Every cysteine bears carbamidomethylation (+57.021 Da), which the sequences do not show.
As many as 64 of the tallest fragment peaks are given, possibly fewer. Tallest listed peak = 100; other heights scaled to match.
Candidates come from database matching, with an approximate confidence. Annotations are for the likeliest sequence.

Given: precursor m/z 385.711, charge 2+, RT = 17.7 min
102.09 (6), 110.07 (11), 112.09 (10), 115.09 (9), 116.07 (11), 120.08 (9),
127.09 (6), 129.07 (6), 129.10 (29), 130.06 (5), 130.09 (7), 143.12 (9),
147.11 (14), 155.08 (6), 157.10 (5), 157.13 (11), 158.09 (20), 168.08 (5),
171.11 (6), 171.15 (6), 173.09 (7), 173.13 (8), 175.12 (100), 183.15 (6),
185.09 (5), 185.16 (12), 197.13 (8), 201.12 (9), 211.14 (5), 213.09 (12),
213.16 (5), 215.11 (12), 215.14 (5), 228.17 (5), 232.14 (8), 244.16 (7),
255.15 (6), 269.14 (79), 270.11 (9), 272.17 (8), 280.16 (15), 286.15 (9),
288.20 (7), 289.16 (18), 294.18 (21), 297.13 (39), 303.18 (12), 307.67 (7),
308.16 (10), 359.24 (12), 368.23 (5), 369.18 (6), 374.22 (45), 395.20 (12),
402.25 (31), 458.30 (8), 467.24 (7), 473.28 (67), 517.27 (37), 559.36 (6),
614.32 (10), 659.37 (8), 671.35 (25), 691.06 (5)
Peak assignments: 112.09 -> immonium R-NH3; 129.10 -> a2+; 157.10 -> b2+; 158.09 -> y1-NH3+; 175.12 -> y1+; 215.11 -> y2-NH3+; 232.14 -> y2+; 289.16 -> y3+; 307.67 -> y6++; 402.25 -> y4+; 517.27 -> y5+; 614.32 -> y6+; 671.35 -> y7+
Likeliest peptide: VGPDLGGR (prob. 0.99)
Mods: none | Calculated mass: 769.4083 Da | Share of listed intensity explained: 34% | Cleavages seen: 7 of 7 | Protein: Argininosuccinate lyase (argH, P9WPY7) | Protein positions: 100-107 | Measured neutral mass: 769.407 Da | Residues whose order the peaks leave open: none

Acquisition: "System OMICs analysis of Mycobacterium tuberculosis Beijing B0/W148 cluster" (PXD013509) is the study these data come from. Origin (species): Mycobacterium tuberculosis. Digestion: trypsin. Measurements were performed with Q Exactive as the instrument.